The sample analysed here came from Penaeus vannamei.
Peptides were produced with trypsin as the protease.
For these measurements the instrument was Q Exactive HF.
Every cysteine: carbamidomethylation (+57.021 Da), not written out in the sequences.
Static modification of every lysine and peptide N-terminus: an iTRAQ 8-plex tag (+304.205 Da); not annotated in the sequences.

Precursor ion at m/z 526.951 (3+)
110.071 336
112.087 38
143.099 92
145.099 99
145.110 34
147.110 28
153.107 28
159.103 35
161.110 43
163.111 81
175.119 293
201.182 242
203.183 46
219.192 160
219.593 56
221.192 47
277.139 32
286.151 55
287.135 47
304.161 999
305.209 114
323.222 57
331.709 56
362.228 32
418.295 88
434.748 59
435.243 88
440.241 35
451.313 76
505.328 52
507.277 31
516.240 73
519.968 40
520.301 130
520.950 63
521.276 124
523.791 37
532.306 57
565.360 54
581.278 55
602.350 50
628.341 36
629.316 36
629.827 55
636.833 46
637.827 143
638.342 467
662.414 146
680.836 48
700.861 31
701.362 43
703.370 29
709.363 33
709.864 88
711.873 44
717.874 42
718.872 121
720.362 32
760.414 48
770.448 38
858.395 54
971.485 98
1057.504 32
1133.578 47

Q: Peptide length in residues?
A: Residue count: 10.

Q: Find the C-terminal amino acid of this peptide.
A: Arginine, symbol R.

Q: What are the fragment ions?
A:
| m/z | ion |
|---|---|
| 304.161 | y2 |
| 638.342 | b8++ |
| 110.071 | imm(H) |
| 175.119 | y1 |
| 521.276 | prec-NH3+++ |
| 305.209 | cleaved tag |
| 418.295 | b1 |
| 516.240 | y4 |
| 520.950 | prec-H2O+++ |
| 532.306 | b6++ |
| 286.151 | y2-H2O |
| 629.827 | b8-NH3++ |
| 581.278 | y9++ |
| 505.328 | b2 |
| 287.135 | y2-NH3 |
| 112.087 | imm(R-NH3) |
| 770.448 | b4 |
| 523.791 | b6-NH3++ |

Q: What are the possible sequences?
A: LSHQHRPDER
Confidence: confident, 99%

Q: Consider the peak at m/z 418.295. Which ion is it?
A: The peak at m/z 418.295 is assigned to b1, which represents the first residue (L), charge 1+.

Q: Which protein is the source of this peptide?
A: Myosin essential light chain (C7M84_001377, A0A3R7N886), residues 49 to 58.

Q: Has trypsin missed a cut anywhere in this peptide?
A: None were missed.

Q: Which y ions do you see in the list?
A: y1, y2, y4 and y9.